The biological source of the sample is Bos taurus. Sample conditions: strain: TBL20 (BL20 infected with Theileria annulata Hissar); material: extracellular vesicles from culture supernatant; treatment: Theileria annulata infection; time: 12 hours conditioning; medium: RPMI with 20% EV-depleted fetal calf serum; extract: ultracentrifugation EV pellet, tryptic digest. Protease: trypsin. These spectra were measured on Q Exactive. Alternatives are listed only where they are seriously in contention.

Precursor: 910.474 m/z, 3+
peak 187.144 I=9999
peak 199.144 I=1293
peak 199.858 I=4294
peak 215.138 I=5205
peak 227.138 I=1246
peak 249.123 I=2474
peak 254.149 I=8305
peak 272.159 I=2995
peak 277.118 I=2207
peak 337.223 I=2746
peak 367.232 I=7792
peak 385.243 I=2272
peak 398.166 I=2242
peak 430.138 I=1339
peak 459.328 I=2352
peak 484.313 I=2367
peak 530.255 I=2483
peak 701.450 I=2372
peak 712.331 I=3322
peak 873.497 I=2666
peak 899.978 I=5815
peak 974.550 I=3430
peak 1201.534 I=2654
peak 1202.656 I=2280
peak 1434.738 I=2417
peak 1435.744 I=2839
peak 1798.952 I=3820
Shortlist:
- (+57.02)-LTLVC(+57.02)ESAPGPITMDLTGDLEALKK, tentative, 40%
Measured neutral mass: 2728.400 Da
Peak annotations: int TL-CO (187.144), int TL (215.138), b2-H2O (254.149), b2 (272.159), b3-H2O (367.232), b3 (385.243), y4 (459.328), b4 (484.313), y6 (701.450), y8 (873.497), y17++ (899.978), y9 (974.550), y11 (1202.656), y13 (1434.738), y13 13C (1435.744), y17 (1798.952)